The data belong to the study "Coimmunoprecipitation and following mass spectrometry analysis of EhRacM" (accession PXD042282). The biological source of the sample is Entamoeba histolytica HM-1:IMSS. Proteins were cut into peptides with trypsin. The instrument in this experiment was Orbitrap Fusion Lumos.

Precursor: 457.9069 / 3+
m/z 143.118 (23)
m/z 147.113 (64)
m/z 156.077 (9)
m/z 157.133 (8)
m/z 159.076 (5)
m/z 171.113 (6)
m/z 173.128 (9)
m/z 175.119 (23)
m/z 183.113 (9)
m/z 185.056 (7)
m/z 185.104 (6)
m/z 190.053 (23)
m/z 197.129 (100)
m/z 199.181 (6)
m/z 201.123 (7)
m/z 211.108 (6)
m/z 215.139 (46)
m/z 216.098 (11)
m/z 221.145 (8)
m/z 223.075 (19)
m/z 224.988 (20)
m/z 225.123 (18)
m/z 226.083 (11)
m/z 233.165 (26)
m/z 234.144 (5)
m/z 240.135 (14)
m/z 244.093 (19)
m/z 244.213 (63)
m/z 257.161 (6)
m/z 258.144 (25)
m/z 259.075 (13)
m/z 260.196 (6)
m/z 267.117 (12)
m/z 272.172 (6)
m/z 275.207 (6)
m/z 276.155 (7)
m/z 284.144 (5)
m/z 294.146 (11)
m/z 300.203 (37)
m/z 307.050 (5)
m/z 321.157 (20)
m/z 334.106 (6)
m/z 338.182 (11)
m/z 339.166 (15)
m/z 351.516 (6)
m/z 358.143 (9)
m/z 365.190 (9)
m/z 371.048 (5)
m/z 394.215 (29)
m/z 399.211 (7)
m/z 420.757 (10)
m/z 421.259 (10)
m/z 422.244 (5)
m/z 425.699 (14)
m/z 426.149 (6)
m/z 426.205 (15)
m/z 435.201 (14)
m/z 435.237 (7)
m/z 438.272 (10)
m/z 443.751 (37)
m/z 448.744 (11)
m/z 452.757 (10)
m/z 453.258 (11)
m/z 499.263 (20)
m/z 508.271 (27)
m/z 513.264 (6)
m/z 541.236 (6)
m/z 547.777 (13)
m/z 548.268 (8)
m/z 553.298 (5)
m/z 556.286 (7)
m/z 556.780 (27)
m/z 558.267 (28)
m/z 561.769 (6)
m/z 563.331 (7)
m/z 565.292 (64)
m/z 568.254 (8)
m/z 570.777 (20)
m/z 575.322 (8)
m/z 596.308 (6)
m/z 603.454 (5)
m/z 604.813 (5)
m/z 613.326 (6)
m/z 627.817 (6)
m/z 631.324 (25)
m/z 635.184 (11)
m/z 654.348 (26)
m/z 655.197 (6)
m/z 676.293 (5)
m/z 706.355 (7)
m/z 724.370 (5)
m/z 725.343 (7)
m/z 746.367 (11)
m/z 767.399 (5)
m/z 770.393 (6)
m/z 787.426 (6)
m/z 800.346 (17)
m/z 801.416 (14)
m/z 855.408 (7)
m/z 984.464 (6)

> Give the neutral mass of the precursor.
Mass (neutral) 1370.699 Da, computed as (m/z − 1.00728) × 3.

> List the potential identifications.
ELNEVRPVC(cam)QK (confidence 99%)

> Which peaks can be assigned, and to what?
147.113  y1
215.139  a2
225.123  b2-H2O
257.161  y2-H2O
258.144  y2-NH3
339.166  b3-H2O
394.215  y6++
435.201  y3
435.237  y7-NH3++
443.751  y7++
499.263  y8-H2O++
508.271  y8++
556.286  y9-H2O++
556.780  y9-NH3++
565.292  y9++
613.326  y10-NH3++
631.324  y5
770.393  y6-NH3
787.426  y6